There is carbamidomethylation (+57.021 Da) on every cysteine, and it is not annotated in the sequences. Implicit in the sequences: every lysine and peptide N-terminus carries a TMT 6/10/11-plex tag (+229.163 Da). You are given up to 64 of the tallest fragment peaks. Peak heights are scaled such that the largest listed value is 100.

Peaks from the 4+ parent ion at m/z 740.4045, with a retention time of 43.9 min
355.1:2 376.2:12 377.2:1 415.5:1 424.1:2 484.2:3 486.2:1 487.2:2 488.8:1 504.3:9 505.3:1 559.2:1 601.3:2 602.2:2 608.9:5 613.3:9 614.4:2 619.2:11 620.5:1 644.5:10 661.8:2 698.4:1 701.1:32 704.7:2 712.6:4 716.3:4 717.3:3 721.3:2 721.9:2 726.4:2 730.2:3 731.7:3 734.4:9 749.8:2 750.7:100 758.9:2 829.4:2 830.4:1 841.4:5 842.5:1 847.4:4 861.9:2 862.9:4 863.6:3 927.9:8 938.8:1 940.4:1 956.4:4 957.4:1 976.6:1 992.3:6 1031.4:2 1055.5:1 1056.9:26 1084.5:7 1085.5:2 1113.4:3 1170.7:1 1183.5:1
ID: RNIPPYFVALVPQEEELDDQK (99%)
Modifications: only the fixed ones
Error: -0.5 ppm
Cleavages seen: 9 of 20
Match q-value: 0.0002
Stretches of unproven order: R1-I3, P4-A9, P12-E16
Identified fragments: y(1) 376.2; y(1) M+1 377.2; y(5)^2 424.1; y(2) 504.3; y(2) M+1 505.3; b(3) 613.3; b(3) M+1 614.4; y(3) 619.2; b(9)^2 644.5; b(10)^2 701.1; y(4)-H2O 716.3; y(10)-H2O^2 721.3; y(10)^2 730.2; y(4) 734.4; b(11)^2 750.7; y(5) 847.4; b(16)^2 1056.9; b(17)^2 1113.4

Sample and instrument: In terms of species, the sample is from Homo sapiens. Recorded for this sample: material: cell line lysate. Protease: trypsin. Fragmentation by CID; spectra measured on Orbitrap Fusion. The fragment scans are low resolution (about ±0.5 m/z).